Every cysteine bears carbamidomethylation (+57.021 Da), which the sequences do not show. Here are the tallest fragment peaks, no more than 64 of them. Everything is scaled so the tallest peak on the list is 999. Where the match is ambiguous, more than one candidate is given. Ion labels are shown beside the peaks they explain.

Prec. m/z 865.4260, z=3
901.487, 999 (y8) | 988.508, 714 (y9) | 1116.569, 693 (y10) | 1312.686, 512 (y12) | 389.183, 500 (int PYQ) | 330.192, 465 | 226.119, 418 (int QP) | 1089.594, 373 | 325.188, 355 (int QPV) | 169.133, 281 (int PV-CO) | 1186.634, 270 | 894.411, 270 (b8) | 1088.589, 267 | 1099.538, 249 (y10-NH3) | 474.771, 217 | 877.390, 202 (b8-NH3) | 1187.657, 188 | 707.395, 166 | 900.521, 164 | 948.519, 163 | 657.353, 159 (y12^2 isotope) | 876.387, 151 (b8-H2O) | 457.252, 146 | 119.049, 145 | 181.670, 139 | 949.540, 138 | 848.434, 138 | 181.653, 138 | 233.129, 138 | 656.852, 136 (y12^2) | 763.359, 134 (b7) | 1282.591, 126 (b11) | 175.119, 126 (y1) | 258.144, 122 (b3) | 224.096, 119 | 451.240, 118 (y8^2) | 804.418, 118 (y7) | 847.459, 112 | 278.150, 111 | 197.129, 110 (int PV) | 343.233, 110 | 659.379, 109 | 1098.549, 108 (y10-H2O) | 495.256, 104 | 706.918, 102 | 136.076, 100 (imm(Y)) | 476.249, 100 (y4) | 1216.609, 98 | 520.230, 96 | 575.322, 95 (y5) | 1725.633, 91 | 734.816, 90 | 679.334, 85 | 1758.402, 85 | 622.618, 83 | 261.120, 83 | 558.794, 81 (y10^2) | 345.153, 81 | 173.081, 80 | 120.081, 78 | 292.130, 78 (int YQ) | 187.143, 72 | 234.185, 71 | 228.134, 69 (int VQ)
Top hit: IGSVDYQMPYQPVQSPTQVEATR
Confidence: 99%
Modified residues: none
Chemical formula: C113H176N30O38S
Theoretical neutral mass: 2593.2483 Da
Precursor mass error: +3.0 ppm
Backbone bonds with an ion: 11 of 22
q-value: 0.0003
Source protein: Putative lipoprotein LppO (lppO, P9WK71)
Species: Mycobacterium tuberculosis
Order not shown by the fragments: I1-S3, V4-Q7, P9-Q11, P12-V13, T17-Q18, E20-T22

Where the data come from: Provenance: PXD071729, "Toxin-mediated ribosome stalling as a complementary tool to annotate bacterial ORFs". The sample was sourced from Mycobacterium tuberculosis H37Rv. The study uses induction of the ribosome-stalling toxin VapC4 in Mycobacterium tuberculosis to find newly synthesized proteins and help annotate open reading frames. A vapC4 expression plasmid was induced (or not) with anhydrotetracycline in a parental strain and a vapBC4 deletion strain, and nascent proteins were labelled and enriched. Enzymatic digestion was performed using trypsin. The mass spectrometer used for acquisition was Orbitrap Eclipse.